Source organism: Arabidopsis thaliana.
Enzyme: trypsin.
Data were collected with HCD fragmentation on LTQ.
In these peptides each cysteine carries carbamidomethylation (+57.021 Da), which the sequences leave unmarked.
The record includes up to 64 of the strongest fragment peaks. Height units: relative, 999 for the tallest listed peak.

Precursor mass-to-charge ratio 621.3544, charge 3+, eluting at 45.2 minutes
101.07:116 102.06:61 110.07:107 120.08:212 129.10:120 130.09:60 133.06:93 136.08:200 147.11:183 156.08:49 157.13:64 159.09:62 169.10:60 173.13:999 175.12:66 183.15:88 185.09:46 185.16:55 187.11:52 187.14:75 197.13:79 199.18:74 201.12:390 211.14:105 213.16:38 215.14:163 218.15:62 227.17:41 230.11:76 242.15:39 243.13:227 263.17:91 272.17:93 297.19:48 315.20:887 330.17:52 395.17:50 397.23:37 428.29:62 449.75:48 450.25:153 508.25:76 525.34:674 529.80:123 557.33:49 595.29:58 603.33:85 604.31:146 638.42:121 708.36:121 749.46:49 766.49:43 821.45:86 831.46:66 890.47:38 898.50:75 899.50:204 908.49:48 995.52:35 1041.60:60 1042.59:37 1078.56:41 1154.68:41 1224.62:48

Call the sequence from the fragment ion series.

Precursor m/z 621.3544 at 3+ works out to 1861.041 Da neutral mass.

The y-ion series, read from the C-terminus, with a start of 19.018 (water plus a proton):
y1 147.11: +128.09 = K
y2 218.15: +71.04 = A
y3 315.20: +97.05 = P
y4 428.29: +113.09 = L/I
y5 525.34: +97.05 = P
y6 638.42: +113.08 = L/I
y7 766.49: +128.07 = Q
y ion 1041.60: +275.11 = a gap that fits F + Q, or M(+15.99) + Q (order open)
y ion 1154.68: +113.08 = L/I
The gap from the last y ion to the whole peptide (MH+) is 707.37, which corresponds to an open gap

Starting from a proton (1.007), the b series reads from the N-terminus:
b2 201.12: +200.11 = a gap that fits L/I + S, or T + V (order open)
b3 330.17: +129.05 = E
b ion 595.29: +265.12 = a gap that fits H + Q (order open)
b ion 708.36: +113.07 = L/I
b ion 821.45: +113.09 = L/I
b ion 908.49: +87.04 = S
b ion 995.52: +87.03 = S
b ion 1224.62: +229.10 = a gap that fits Q + T (order open)

Across the two ladders, b 995.52 to the complement of y 766.49: 101.05 = T

The steps fix (200.11 Da)E(265.12 Da)LLSSTQLPLPAK, where a mass stands for residues that they leave open. L stands for leucine or isoleucine, which have the same mass.

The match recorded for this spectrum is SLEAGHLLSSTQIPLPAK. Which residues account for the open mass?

- SL: calculated 200.116, observed 200.11
- AGH: calculated 265.117, observed 265.12
Calculated mass 1861.031 Da; observed 1861.041 Da.

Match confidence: 99%
Peak labels:
* 101.07 = Imm-Q
* 102.06 = Imm-E
* 110.07 = Imm-H
* 129.10 = y1-H2O
* 130.09 = y1-NH3
* 147.11 = y1
* 169.10 = int. PA
* 173.13 = a2
* 183.15 = int. IP-CO
* 199.18 = int. LL-CO
* 201.12 = b2
* 211.14 = int. IP
* 215.14 = int. LE-CO
* 218.15 = y2
* 227.17 = int. LL
* 230.11 = int. TQ
* 242.15 = int. QI
* 243.13 = int. LE
* 263.17 = y5²⁺
* 297.19 = y3-H2O
* 315.20 = y3
* 330.17 = b3
* 395.17 = int. EAGH
* 428.29 = y4
* 525.34 = y5
* 595.29 = b6
* 638.42 = y6
* 708.36 = b7
* 749.46 = y7-NH3
* 766.49 = y7
* 821.45 = b8
* 831.46 = y16²⁺
* 890.47 = b9-H2O
* 908.49 = b9
* 995.52 = b10
* 1041.60 = y10
* 1078.56 = b11-H2O
* 1154.68 = y11
* 1224.62 = b12